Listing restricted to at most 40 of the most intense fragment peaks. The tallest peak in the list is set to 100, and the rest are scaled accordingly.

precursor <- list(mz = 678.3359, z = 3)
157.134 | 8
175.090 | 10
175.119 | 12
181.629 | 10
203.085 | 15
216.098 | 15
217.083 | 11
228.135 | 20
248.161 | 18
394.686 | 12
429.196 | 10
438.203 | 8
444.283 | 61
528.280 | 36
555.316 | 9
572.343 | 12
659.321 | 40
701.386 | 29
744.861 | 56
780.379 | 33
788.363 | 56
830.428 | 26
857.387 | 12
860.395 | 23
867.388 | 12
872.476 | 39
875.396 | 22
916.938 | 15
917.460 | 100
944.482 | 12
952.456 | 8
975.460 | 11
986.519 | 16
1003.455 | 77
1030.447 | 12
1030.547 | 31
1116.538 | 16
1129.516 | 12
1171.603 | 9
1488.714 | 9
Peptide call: RELEMESQLSEEQPVTK [99%]
Mods: none; Backbone bonds with an ion: 11 of 16; Precursor neutral mass: 2031.986 Da; Order not shown by the fragments: R1-E4, P14-V15, T16-K17
Peak assignments:
157.134 | 8 (none)
175.090 | 10 (none)
175.119 | 12 (none)
181.629 | 10 (none)
203.085 | 15 (none)
216.098 | 15 (int SQ)
217.083 | 11 (int ES)
228.135 | 20 (none)
248.161 | 18 (y(2))
394.686 | 12 (b(6)++)
429.196 | 10 (b(7)-H2O++)
438.203 | 8 (b(7)++)
444.283 | 61 (y(4))
528.280 | 36 (b(4))
555.316 | 9 (y(5)-NH3)
572.343 | 12 (y(5))
659.321 | 40 (b(5))
701.386 | 29 (y(6))
744.861 | 56 (none)
780.379 | 33 (none)
788.363 | 56 (b(6))
830.428 | 26 (y(7))
857.387 | 12 (b(7)-H2O)
860.395 | 23 (none)
867.388 | 12 (none)
872.476 | 39 (none)
875.396 | 22 (b(7))
916.938 | 15 (none)
917.460 | 100 (y(8))
944.482 | 12 (none)
952.456 | 8 (none)
975.460 | 11 (a(8))
986.519 | 16 (none)
1003.455 | 77 (b(8))
1030.447 | 12 (none)
1030.547 | 31 (y(9))
1116.538 | 16 (b(9))
1129.516 | 12 (none)
1171.603 | 9 (none)
1488.714 | 9 (none)

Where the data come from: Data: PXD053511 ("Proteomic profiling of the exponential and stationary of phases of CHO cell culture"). The sample was prepared from Cricetulus griseus. Recorded for this sample: strain: CHO-K1GS (non-antibody producing); material: cell pellet; medium: CD FortiCHO with 4 mM L-glutamine; treatment: cycloheximide before harvest; dose: 100 µg/ml for 5 min; time: 96 h (exponential phase). The proteins were cleaved with trypsin. Instrument and fragmentation method: Orbitrap Eclipse, HCD.